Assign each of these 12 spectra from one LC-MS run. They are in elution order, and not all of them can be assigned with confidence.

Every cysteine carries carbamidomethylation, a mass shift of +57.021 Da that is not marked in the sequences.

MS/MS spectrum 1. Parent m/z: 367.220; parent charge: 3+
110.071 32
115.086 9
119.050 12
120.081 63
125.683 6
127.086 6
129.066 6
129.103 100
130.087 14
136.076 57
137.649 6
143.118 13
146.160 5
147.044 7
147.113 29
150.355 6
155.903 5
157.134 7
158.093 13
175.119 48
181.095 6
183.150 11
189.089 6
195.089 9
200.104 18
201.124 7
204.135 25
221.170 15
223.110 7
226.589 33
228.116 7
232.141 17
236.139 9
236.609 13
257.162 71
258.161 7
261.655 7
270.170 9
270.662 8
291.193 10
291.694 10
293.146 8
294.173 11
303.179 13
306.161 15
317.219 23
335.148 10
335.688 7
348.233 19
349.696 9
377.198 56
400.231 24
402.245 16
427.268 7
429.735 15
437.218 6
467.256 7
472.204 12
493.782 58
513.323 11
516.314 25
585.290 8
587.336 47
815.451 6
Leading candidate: IKRDPLAMR (confidence 99%)
Matched intensity: 32% | Residues the ladder does not order: R3-D4, P5-L6
Matched peaks: 175.12 (y1), 306.16 (y2), 377.20 (y3), 587.34 (y5), 294.17 (y5++), 429.74 (y7++), 493.78 (y8++), 513.32 (b4), 257.16 (b4++), 158.09 (y1-NH3), 400.23 (KRD internal)

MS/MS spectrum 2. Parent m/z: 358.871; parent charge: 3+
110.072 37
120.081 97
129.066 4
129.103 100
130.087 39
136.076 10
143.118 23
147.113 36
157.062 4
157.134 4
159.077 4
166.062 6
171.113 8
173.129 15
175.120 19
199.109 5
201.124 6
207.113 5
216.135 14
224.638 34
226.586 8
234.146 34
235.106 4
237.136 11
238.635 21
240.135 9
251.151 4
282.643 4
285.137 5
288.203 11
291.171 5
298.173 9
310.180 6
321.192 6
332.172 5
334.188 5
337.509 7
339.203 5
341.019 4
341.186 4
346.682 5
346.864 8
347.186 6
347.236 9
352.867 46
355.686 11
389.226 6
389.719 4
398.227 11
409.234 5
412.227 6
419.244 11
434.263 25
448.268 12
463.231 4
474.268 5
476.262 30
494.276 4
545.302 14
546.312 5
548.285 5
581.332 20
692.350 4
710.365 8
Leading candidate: EKVHFSLSK (confidence 99%)
Matched intensity: 65% | Residues the ladder does not order: E1-K2, V3-H4, S6-L7
Matched peaks: 147.11 (y1), 234.15 (y2), 434.26 (y4), 581.33 (y5), 291.17 (y5++), 409.23 (y7++), 494.28 (b4), 129.10 (y1-H2O), 130.09 (y1-NH3), 216.14 (y2-H2O), 240.14 (b2-H2O), 339.20 (b3-H2O), 476.26 (b4-H2O), 238.64 (b4-H2O++), 710.37 (b6-H2O), 355.69 (b6-H2O++), 412.23 (b7-H2O++), 352.87 (p-H2O+++), 173.13 (SL-CO internal), 201.12 (SL internal), 237.14 (VH internal), 285.14 (HF internal), 110.07 (H immonium), 120.08 (F immonium)

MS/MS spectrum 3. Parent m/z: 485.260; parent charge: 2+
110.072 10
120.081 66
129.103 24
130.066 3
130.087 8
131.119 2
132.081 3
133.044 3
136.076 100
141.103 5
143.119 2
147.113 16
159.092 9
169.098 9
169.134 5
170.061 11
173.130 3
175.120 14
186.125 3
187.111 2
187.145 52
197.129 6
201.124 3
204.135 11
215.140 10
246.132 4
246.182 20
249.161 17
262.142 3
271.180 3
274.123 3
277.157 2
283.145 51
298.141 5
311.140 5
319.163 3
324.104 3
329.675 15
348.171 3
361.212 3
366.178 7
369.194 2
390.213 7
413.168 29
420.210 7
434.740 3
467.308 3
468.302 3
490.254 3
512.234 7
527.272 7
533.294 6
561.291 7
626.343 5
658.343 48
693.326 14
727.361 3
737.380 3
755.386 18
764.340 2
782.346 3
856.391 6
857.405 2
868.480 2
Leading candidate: TLEVHWGK (confidence 99%)
Matched intensity: 28% | Residues the ladder does not order: none
Matched peaks: 147.11 (y1), 204.14 (y2), 390.21 (y3), 527.27 (y4), 626.34 (y5), 755.39 (y6), 434.74 (y7++), 215.14 (b2), 129.10 (y1-H2O), 130.09 (y1-NH3), 186.13 (y2-H2O), 187.11 (y2-NH3), 737.38 (y6-H2O), 369.19 (y6-H2O++), 197.13 (b2-H2O), 187.15 (a2), 366.18 (EVH internal), 110.07 (H immonium), 159.09 (W immonium)
Likely co-fragmented peptide: FYPAEDVK [z=2] - 246.18 (y2), 311.14 (b2), 361.21 (y3), 490.25 (y4), 561.29 (y5), 658.34 (y6)

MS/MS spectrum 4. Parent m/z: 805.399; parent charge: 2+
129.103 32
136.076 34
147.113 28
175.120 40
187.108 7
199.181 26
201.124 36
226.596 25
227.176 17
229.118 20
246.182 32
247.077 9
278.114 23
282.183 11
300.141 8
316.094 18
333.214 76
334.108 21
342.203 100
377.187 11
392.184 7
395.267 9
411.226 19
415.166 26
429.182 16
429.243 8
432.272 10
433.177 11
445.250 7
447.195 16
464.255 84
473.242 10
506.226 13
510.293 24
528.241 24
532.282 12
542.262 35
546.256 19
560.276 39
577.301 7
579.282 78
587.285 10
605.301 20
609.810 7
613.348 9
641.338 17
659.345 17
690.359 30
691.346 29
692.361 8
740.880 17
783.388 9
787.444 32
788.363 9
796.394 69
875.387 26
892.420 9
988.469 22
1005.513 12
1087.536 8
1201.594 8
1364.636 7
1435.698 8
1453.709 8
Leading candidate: EVYNVLSDEETRR (confidence 99%)
Matched intensity: 33% | Residues the ladder does not order: S7-D8, T11-R12
Matched peaks: 175.12 (y1), 432.27 (y3), 690.36 (y5), 892.42 (y7), 1005.51 (y8), 609.81 (y10++), 691.35 (y11++), 740.88 (y12++), 229.12 (b2), 392.18 (b3), 506.23 (b4), 605.30 (b5), 1435.70 (b12), 788.36 (y6-NH3), 875.39 (y7-NH3), 988.47 (y8-NH3), 1087.54 (y9-NH3), 1201.59 (y10-NH3), 1364.64 (y11-NH3), 587.29 (b5-H2O), 201.12 (a2), 577.30 (a5), 796.39 (p-H2O++), 377.19 (VYN internal), 136.08 (Y immonium)

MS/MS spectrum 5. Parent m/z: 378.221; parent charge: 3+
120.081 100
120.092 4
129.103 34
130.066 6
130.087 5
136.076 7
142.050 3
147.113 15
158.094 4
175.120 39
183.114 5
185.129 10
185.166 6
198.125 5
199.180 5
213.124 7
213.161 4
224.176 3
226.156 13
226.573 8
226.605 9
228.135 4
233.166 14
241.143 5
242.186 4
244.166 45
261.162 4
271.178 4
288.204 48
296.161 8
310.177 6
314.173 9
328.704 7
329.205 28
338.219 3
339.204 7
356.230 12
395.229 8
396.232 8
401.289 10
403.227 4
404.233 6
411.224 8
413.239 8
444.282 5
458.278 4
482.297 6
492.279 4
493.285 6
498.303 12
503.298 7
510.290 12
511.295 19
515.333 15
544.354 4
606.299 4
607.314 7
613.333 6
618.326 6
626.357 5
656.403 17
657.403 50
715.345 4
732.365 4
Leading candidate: KLNFDNLLR (confidence 99%)
Matched intensity: 39% | Residues the ladder does not order: K1-L2
Matched peaks: 175.12 (y1), 288.20 (y2), 401.29 (y3), 515.33 (y4), 242.19 (b2), 356.23 (b3), 503.30 (b4), 618.33 (b5), 732.37 (b6), 158.09 (y1-NH3), 271.18 (y2-NH3), 498.30 (y4-NH3), 613.33 (y5-NH3), 224.18 (b2-H2O), 338.22 (b3-H2O), 339.20 (b3-NH3), 715.35 (b6-NH3), 120.08 (F immonium)

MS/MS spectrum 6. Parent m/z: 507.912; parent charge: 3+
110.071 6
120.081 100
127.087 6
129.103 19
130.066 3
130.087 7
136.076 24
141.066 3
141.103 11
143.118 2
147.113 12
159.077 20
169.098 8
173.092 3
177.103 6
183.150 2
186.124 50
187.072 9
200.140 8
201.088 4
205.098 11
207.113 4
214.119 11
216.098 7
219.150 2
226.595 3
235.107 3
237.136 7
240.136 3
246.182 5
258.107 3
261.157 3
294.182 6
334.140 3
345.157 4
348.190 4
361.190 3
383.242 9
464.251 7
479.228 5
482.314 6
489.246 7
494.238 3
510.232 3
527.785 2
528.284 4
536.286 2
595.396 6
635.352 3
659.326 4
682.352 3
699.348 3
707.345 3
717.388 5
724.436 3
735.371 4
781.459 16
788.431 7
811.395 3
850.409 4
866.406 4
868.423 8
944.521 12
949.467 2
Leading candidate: DAEEKLEDLMSNK (confidence 90%)
Matched intensity: 17% | Residues the ladder does not order: D1-A2, E3-K5, L6-E7, D8-L9
Matched peaks: 147.11 (y1), 261.16 (y2), 348.19 (y3), 479.23 (y4), 707.35 (y6), 949.47 (y8), 187.07 (b2), 129.10 (y1-H2O), 130.09 (y1-NH3), 659.33 (y11-H2O++), 159.08 (a2)
Likely co-fragmented peptide: NVFSQYGEIVHVK [z=3] - 214.12 (b2), 246.18 (y2), 361.19 (b3), 383.24 (y3), 595.40 (y5), 724.44 (y6), 781.46 (y7), 944.52 (y8)

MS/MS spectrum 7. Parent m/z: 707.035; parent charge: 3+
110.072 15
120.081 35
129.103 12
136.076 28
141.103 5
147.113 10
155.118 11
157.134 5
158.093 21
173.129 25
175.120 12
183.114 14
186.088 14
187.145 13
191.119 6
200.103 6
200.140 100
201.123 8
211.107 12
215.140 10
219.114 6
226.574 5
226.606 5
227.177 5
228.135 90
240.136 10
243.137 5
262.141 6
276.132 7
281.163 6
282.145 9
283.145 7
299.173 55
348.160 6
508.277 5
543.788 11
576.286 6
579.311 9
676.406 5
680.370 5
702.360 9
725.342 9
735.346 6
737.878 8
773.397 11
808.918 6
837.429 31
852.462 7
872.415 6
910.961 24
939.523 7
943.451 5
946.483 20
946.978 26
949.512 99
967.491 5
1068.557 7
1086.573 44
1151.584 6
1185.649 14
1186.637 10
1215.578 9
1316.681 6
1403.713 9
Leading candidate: NLAFGAAASMVHPATGYSVVR (confidence 99%)
Matched intensity: 73% | Residues the ladder does not order: N1-L2, A14-T15, G16-V20
Matched peaks: 175.12 (y1), 680.37 (y6), 852.46 (y8), 949.51 (y9), 1086.57 (y10), 543.79 (y10++), 1185.65 (y11), 1316.68 (y12), 1403.71 (y13), 702.36 (y13++), 737.88 (y14++), 773.40 (y15++), 808.92 (y16++), 837.43 (y17++), 910.96 (y18++), 946.48 (y19++), 228.14 (b2), 299.17 (b3), 158.09 (y1-NH3), 1068.56 (y10-H2O), 211.11 (b2-NH3), 281.16 (b3-H2O), 282.15 (b3-NH3), 200.14 (a2), 191.12 (AF-CO internal), 200.10 (GAA internal), 219.11 (AF internal), 110.07 (H immonium), 120.08 (F immonium), 136.08 (Y immonium), 946.98 (y19++ M+1)

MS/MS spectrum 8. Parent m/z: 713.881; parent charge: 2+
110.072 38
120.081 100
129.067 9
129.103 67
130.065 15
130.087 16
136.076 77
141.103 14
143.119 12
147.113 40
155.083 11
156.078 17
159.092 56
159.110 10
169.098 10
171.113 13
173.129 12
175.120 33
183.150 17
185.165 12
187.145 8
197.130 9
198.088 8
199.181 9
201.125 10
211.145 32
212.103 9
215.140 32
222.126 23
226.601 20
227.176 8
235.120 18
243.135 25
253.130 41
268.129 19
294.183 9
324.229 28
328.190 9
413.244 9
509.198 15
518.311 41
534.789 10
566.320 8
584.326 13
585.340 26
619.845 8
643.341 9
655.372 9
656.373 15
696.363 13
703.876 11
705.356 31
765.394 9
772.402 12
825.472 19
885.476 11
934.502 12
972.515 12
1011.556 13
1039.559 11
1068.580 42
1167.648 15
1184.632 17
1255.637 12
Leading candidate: LEGELLEYYGLK (confidence 90%)
Matched intensity: 27% | Residues the ladder does not order: L1-E2, G3-L5, Y8-L11
Matched peaks: 147.11 (y1), 643.34 (y5), 772.40 (y6), 885.48 (y7), 1184.63 (y10), 243.14 (b2), 655.37 (b6), 129.10 (y1-H2O), 130.09 (y1-NH3), 215.14 (a2), 705.36 (p-NH3++), 413.24 (GELL internal), 136.08 (Y immonium)

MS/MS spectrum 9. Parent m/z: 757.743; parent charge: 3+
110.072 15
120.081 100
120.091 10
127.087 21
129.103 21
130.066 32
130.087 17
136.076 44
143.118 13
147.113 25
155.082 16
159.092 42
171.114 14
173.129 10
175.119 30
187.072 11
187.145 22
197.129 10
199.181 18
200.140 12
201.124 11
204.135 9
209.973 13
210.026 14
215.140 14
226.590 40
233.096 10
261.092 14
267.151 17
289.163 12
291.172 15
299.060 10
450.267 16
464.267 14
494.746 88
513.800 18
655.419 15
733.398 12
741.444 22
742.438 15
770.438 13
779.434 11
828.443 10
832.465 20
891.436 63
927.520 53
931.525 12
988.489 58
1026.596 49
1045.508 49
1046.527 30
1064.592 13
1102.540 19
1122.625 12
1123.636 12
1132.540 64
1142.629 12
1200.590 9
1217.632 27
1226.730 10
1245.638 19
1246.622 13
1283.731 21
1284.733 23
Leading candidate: ILRPGGFWVLSGPPVNYENR (confidence 90%)
Matched intensity: 58% | Residues the ladder does not order: I1-F7, P14-E18
Matched peaks: 175.12 (y1), 289.16 (y2), 891.44 (y7), 988.49 (y8), 494.75 (y8++), 1045.51 (y9), 1132.54 (y10), 1245.64 (y11), 741.44 (b7), 927.52 (b8), 464.27 (b8++), 1026.60 (b9), 513.80 (b9++), 1283.73 (b12), 199.18 (a2), 127.09 (PG-CO internal), 155.08 (PG internal), 173.13 (LS-CO internal), 197.13 (PV internal), 201.12 (LS internal), 120.08 (F immonium), 136.08 (Y immonium), 159.09 (W immonium), 1284.73 (b12 M+1)

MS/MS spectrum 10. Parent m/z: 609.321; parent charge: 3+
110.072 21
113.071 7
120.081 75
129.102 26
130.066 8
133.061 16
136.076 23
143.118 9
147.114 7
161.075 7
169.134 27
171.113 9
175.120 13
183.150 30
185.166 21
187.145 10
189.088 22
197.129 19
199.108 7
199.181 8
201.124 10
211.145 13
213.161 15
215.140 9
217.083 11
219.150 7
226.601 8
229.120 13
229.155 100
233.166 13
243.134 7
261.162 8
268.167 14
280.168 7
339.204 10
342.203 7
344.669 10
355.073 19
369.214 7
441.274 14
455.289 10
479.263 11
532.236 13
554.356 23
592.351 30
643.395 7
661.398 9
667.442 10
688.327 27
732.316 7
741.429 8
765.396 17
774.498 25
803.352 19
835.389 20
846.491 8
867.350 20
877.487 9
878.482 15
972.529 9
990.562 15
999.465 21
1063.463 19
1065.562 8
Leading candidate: HNSEIALLLFPDDVSR (confidence 90%)
Matched intensity: 19% | Residues the ladder does not order: H1-L7, P11-S15
Matched peaks: 175.12 (y1), 688.33 (y6), 344.67 (y6++), 835.39 (y7), 765.40 (b7), 878.48 (b8), 110.07 (H immonium), 120.08 (F immonium)

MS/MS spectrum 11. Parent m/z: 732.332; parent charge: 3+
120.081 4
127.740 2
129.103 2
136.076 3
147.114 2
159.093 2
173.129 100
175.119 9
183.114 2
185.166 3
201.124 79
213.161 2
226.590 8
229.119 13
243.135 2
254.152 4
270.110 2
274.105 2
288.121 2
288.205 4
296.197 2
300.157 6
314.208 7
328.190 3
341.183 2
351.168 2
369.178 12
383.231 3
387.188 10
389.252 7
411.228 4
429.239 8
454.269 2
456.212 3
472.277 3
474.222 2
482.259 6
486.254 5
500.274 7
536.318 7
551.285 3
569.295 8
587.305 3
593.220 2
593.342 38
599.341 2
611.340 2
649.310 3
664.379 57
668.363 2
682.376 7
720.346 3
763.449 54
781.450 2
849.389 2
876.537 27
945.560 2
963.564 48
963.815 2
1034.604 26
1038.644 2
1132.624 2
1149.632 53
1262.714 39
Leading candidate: SATWWEEDVELEASSNWR (confidence 60%) or EVSALGSHTM(+15.99)EMMSRNGWR (confidence 10%) or none of these (confidence 30%)
Different peptides fit this precursor.
Matched peaks (first sequence): 175.12 (y1), 649.31 (y5), 720.35 (y6), 849.39 (y7), 159.09 (W immonium)
Likely co-fragmented peptide: TVIDASLVAGFTIR [z=2] - 201.12 (b2), 288.21 (y2), 314.21 (b3), 389.25 (y3), 500.27 (b5), 536.32 (y4), 587.31 (b6), 593.34 (y5), 664.38 (y6), 763.45 (y7), 963.56 (y9), 1034.60 (y10), 1149.63 (y11), 1262.71 (y12)

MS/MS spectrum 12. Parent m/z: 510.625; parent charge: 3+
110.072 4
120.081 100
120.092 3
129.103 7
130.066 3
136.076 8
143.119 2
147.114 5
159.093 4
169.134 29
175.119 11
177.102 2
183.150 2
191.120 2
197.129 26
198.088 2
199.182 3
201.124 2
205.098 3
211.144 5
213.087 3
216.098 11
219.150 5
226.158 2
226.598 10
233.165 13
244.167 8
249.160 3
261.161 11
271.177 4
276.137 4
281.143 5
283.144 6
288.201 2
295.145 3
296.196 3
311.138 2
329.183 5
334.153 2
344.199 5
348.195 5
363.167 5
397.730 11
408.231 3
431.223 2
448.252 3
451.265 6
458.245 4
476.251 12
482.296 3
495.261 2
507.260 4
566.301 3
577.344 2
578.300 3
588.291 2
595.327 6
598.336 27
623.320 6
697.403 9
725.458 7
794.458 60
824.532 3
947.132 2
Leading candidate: FLSQFIPVFYIR (confidence 99%)
Matched intensity: 77% | Residues the ladder does not order: F1-L2
Matched peaks: 175.12 (y1), 288.20 (y2), 451.27 (y3), 598.34 (y4), 697.40 (y5), 794.46 (y6), 397.73 (y6++), 261.16 (b2), 348.20 (b3), 476.25 (b4), 623.32 (b5), 271.18 (y2-NH3), 458.25 (b4-H2O), 233.17 (a2), 595.33 (a5), 169.13 (PV-CO internal), 183.15 (IP-CO internal), 197.13 (PV internal), 198.09 (SQ-H2O internal), 201.12 (LS internal), 211.14 (IP internal), 216.10 (SQ internal), 276.14 (QF internal), 283.14 (FY-CO internal), 311.14 (FY internal), 329.18 (LSQ internal), 344.20 (PVF internal), 363.17 (SQF internal), 507.26 (PVFY internal), 120.08 (F immonium), 136.08 (Y immonium)

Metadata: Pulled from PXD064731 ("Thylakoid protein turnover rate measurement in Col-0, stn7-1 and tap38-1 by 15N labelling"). The sample derives from Arabidopsis thaliana. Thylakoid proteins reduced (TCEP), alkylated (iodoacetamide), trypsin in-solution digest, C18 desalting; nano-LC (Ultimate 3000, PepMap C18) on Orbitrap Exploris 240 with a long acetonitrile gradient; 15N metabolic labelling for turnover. The sample: strain: Col-0; genotype: wild type; treatment: 15N metabolic labelling. Proteins were cut into peptides with trypsin. These are HCD spectra acquired on Orbitrap Exploris 240.